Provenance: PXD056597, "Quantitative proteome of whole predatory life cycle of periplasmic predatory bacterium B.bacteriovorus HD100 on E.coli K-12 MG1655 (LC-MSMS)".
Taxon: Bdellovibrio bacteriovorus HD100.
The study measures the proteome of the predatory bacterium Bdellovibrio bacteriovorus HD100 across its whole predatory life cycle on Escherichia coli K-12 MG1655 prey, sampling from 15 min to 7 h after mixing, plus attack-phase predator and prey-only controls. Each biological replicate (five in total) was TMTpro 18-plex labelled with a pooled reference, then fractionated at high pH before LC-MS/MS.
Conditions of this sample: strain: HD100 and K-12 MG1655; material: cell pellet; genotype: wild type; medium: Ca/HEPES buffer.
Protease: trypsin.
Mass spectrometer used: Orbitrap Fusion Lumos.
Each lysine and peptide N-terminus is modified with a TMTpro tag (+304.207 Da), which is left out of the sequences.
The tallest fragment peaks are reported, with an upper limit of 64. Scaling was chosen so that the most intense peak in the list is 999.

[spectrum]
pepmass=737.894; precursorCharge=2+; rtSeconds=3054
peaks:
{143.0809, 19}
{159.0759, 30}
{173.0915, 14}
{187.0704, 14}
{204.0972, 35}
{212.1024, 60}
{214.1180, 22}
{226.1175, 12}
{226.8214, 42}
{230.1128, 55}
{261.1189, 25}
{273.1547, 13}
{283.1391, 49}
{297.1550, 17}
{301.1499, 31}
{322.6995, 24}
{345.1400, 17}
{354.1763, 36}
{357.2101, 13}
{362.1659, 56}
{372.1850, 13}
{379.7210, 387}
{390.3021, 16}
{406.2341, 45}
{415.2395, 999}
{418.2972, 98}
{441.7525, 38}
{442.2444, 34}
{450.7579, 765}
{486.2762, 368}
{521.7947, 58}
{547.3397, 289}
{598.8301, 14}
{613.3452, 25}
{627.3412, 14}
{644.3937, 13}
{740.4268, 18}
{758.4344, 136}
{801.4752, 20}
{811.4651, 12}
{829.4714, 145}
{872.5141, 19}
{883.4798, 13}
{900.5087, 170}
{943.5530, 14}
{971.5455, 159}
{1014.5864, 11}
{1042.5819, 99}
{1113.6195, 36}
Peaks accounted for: 547.3397 b2, 900.5087 b6, 971.5455 b7, 829.4714 b5, 758.4344 b4, 1042.5819 b8, 418.2972 b1, 212.1024 internal-ATG-H2O, 362.1659 y4, 230.1128 internal-ATG, 283.1391 internal-PNA, 354.1763 internal-PNAA, 1113.6195 b9, 204.0972 y2, 301.1499 internal-AATG, 261.1189 y3, 214.1180 internal-AAA, 801.4752 a5, 872.5141 a6, 740.4268 b4-H2O, 345.1400 y4-NH3, 390.3021 a1, 943.5530 a7, 187.0704 y2-NH3, 644.3937 b3, 883.4798 b6-NH3, 811.4651 b5-H2O, 1014.5864 a8
First choice: IEPNAAAAATGAN (0.99)
Mods: only the fixed ones | Formula: C56[13C]7H104N16[15N]2O22 | Calculated mass: 1473.7748 Da | Protein's organism: Bdellovibrio bacteriovorus | Residues whose order the peaks leave open: A12-N13